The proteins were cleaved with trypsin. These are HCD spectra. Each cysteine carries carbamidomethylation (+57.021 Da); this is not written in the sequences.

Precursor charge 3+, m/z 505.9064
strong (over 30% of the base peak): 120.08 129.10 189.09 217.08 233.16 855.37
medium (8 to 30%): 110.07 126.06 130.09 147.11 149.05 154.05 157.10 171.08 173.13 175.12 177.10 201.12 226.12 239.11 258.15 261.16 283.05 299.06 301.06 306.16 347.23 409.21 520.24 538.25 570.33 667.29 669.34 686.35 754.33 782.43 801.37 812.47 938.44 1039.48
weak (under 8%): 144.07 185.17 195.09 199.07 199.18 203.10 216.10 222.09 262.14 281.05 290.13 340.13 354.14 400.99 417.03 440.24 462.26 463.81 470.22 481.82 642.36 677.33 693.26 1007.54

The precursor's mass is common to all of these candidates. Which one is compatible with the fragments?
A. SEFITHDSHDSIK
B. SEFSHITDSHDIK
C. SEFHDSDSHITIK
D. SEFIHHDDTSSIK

A fits best.

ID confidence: firm
Annotated peaks:
147.11	y1
347.23	y3
462.26	y4
686.35	y6
801.37	y7
938.44	y8
1039.48	y9
520.24	y9++
217.08	b2
129.10	y1-H2O
130.09	y1-NH3
199.07	b2-H2O
189.09	a2
340.13	internal HDS
354.14	internal THD
110.07	Imm-H
120.08	Imm-F